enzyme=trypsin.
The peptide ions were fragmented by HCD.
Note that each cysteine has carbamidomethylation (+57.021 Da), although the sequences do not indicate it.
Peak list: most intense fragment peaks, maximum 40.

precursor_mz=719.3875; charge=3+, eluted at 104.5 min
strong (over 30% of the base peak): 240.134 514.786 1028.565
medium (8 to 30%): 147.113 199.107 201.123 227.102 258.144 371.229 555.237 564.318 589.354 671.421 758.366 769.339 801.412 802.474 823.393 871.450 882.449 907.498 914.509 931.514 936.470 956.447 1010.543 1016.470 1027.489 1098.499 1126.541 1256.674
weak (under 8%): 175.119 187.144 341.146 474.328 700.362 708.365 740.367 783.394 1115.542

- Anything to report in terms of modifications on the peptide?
  Yes: carbamylation on the N-terminus.

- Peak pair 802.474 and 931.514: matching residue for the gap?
  The residue matching the gap of 129.040 is glutamate (E), residue mass 129.043.

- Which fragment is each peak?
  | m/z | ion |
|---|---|
| 147.113 | y1 +K |
| 474.328 | y4 +ITL |
| 589.354 | y5 +D |
| 802.474 | y7 +NV |
| 931.514 | y8 +E |
| 1028.565 | y9 +P |
| 514.786 | y9++ |
| 1256.674 | y11 +DI |
| 258.144 | b2 +(+43.01)-TI |
| 371.229 | b3 +L |
| 700.362 | b6 +SNQ |
| 801.412 | b7 +T |
| 240.134 | b2-H2O |
| 783.394 | b7-H2O |
| 199.107 | PE-CO internal |
| 201.123 | LS internal |
| 227.102 | PE internal |
| 341.146 | PEN internal |

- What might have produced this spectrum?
  (+43.01)-TILSNQTVDIPENVDITLK, probability 0.99

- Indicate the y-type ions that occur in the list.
  y1, y4, y5, y7, y8, y9 and y11.

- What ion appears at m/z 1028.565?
  The ion at m/z 1028.565 is y9, corresponding to the last 9 residues (PENVDITLK), charge 1+.

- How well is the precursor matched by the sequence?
  The error is +1.6 ppm relative to the theoretical m/z of 719.3864.